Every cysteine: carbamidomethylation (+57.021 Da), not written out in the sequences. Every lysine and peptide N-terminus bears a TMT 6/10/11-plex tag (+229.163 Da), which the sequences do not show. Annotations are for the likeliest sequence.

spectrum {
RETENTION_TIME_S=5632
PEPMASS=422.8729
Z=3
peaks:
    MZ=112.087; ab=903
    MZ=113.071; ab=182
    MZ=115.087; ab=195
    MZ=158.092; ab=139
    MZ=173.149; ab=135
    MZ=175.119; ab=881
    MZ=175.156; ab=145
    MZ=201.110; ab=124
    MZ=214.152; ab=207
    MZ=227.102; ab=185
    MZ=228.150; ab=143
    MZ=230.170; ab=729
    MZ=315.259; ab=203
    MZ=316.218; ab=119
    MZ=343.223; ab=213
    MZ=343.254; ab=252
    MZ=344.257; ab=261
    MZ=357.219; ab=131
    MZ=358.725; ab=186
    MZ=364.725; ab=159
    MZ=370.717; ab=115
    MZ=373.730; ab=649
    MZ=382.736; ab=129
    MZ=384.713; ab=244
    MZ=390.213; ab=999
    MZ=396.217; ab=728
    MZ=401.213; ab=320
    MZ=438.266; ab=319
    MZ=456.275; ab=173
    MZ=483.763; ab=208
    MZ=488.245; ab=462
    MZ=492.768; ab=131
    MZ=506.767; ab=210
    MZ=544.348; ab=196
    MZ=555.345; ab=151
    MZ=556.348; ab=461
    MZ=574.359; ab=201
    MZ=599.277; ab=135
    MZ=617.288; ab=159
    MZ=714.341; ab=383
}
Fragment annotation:
m/z 175.119: y_1 +R
m/z 401.213: y_3 +PE
m/z 201.110: y_3++
m/z 488.245: y_4 +S
m/z 617.288: y_5 +E
m/z 714.341: y_6 +P
m/z 158.092: y_1-NH3
m/z 599.277: y_5-H2O
m/z 228.150: b_2-H3PO4++
m/z 384.713: b_5-H3PO4++
m/z 390.213: parent-H3PO4+++
m/z 112.087: R-NH3 immonium
m/z 230.170: whole tag
Ranked matches:
  S[Phospho]RPESPER (prob. 0.99)
PTMs: phosphorylation on S1
Molecular formula: C46[13C]4H85N15[15N]O20P
Theoretical neutral mass: 1265.5968 Da
Mass error: +0.0 ppm
Intensity explained: 47%
Bonds covered: 5 of 7
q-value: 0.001
Protein: Uncharacterized protein (CHLRE_05g243801v5, A0A2K3DSB2)
Protein positions: 522-529
Taxon: Chlamydomonas reinhardtii
Order not fixed by the main ion series: S1-R2, P6-E7

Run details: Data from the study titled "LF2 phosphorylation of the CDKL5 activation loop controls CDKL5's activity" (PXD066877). Sample source (organism): Chlamydomonas reinhardtii. Experimental condition: method: TMT 6-plex, Q Exactive Plus. Digestion enzyme: trypsin. The peptide ions were fragmented by HCD.